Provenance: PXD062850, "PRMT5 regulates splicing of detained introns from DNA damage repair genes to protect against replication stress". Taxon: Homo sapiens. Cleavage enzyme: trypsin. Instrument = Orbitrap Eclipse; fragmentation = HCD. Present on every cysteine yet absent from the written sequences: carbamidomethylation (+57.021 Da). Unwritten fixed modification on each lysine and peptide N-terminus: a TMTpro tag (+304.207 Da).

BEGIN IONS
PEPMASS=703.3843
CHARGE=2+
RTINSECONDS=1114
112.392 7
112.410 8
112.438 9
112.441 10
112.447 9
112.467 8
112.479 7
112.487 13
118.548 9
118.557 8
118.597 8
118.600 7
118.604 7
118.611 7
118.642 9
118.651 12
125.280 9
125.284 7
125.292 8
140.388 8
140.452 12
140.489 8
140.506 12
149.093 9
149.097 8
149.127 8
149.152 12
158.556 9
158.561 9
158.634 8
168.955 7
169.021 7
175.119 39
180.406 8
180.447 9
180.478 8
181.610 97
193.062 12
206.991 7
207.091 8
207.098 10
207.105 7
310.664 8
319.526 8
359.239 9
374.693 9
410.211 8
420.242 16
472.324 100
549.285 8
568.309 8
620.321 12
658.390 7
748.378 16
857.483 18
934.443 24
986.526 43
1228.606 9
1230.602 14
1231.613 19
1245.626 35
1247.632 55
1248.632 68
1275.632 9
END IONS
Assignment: DEAQADLALR
Conf.: 99%
Modifications: only the fixed ones
Molecular formula: C53[13C]7H101N15[15N]2O21
Theoretical neutral mass: 1404.7533 Da
Cleavages seen: 7 of 9
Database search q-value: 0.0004
Source protein: Unconventional myosin-VI (MYO6, Q9UM54)
Species: Homo sapiens
Observed mass: 1404.754 Da
Interpreted peaks:
175.119 y1
359.239 y3
472.324 y4
658.390 y6
857.483 y8
986.526 y9
420.242 b1
549.285 b2
620.321 b3
748.378 b4
934.443 b6